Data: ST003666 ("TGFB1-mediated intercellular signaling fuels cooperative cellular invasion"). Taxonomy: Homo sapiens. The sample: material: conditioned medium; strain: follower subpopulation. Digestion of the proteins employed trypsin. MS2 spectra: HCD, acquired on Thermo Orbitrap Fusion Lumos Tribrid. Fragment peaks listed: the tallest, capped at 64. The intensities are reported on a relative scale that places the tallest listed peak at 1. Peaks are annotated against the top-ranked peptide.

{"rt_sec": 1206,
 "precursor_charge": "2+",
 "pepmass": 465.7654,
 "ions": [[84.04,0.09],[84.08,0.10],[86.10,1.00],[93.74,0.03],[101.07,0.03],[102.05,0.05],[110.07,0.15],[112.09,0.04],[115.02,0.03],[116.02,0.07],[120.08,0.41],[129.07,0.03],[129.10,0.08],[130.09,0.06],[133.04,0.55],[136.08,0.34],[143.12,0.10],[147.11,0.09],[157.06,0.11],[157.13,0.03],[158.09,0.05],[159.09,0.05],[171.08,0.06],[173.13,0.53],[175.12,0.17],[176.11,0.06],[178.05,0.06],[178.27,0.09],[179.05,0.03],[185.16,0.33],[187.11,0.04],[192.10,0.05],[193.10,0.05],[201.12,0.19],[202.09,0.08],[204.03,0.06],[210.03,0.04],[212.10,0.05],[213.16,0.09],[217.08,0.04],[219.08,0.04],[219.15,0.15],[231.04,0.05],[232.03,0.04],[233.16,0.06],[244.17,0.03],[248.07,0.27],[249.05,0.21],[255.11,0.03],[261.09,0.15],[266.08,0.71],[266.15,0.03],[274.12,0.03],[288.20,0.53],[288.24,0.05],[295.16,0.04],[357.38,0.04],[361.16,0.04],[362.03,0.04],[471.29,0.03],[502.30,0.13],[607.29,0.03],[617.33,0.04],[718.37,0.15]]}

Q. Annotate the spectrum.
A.
- immonium L/I, 86.10
- immonium R-NH3, 112.09
- y1-NH3, 158.09
- y1, 175.12
- a2, 185.16
- b2, 213.16
- y2, 288.20
- y4, 502.30
- y5, 617.33
- y6, 718.37

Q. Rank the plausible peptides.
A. VLTDVDLR - 98%

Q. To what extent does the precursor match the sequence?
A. With a calculated m/z of 465.7664, the error comes to -2.1 ppm.

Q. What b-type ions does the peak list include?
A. b2.

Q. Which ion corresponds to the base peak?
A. The peak at m/z 86.10 is assigned to immonium L/I, which represents the immonium ion of leucine or isoleucine.